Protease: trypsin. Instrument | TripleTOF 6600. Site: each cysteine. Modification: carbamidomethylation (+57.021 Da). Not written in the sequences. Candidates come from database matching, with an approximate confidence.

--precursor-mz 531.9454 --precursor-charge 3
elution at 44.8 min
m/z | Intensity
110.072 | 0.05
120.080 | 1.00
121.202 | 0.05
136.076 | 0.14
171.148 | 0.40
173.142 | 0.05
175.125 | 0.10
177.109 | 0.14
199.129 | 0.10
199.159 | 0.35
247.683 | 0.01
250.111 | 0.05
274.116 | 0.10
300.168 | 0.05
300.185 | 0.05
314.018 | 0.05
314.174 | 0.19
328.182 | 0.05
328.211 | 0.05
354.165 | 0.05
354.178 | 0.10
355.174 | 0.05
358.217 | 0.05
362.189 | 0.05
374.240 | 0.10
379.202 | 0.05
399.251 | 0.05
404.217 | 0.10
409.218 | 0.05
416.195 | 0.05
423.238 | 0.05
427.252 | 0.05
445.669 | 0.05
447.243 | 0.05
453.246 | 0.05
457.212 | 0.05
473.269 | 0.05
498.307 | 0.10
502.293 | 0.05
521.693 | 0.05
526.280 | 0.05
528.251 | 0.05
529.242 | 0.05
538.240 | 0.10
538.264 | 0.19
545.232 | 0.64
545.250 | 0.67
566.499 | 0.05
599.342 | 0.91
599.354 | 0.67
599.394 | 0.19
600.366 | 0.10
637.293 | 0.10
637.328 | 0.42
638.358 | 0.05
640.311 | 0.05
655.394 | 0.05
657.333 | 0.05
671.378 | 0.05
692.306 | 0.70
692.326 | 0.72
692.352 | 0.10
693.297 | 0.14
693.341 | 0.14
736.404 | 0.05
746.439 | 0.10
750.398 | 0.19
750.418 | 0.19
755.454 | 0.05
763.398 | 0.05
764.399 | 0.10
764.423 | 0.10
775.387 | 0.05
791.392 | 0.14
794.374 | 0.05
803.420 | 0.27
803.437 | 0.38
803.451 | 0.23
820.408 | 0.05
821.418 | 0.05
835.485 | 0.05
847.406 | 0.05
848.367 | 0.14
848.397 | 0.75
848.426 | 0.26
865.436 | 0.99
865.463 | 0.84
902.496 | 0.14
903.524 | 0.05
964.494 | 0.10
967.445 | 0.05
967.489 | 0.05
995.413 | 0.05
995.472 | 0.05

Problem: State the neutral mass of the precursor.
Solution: The m/z less the proton mass (1.00728), all multiplied by 3, is 1592.814 Da.

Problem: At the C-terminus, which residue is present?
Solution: K (lysine).

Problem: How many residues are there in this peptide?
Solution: 13 residues.

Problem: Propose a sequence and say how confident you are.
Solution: RSWDFVGFPQQVK
Conf.: 99%

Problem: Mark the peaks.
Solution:
- y3, 374.240
- y4, 502.293
- y5, 599.354
- y5(2+), 300.185
- y6, 746.439
- y7, 803.437
- y8, 902.496
- b4, 545.250
- b5, 692.306
- b6, 791.392
- b7, 848.397
- b8, 995.472
- b7-NH3(2+), 416.195
- b9-NH3(2+), 538.264
- a6, 763.398
- a7, 820.408
- a8, 967.489
- parent-NH3(3+), 526.280
- int PQQ, 354.178
- int PQQV, 453.246
- immonium F, 120.080
- y5+i, 600.366
- a7+i, 821.418

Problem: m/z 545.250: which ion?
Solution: Peak at m/z 545.250, assigned b4: the first 4 residues (RSWD), charge 1+.